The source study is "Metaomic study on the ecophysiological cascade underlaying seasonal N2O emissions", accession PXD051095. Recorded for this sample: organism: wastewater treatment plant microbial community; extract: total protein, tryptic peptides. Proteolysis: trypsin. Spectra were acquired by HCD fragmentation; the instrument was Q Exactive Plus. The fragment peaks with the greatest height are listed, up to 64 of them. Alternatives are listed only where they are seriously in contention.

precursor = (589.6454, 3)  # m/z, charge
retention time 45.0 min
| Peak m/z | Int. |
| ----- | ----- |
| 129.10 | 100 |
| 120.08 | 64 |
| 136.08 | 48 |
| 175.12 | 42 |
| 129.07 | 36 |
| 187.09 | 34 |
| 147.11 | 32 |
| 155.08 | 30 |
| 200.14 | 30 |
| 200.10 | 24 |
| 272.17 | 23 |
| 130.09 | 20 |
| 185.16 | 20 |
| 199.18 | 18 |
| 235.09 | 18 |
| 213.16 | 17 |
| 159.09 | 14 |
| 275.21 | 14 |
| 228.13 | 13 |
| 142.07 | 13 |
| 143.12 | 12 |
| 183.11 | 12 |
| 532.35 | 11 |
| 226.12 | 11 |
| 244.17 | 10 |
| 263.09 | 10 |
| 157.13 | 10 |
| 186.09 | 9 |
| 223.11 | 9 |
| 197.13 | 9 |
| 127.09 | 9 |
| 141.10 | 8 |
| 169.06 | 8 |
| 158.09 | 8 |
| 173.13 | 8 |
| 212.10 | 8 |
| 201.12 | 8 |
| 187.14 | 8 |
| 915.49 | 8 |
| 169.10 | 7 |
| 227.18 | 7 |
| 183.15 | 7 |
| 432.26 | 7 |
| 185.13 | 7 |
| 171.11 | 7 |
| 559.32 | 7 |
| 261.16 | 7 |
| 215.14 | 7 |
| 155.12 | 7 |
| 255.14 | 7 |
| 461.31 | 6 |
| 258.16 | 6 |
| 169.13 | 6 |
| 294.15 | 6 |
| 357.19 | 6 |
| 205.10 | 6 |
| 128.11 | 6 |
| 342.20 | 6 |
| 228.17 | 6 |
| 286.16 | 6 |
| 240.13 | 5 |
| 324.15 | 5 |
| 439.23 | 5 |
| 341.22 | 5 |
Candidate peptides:
1. AGAAGVHWEDQLASVKK - very likely
Formula: C78H123N23O24; Precursor error: +1.8 ppm; Matched intensity: 28%; Bonds covered: 6 of 16; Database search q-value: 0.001; Residues whose order the peaks leave open: A1-G2, A4-L12, S14-V15
Fragment ions: b2 = 129.07 | y1-H2O = 129.10 | y1-NH3 = 130.09 | y1 = 147.11 | imm. W = 159.09 | b3 = 200.10 | y5-NH3(2+) = 258.16 | y2 = 275.21 | y4 = 461.31 | y5 = 532.35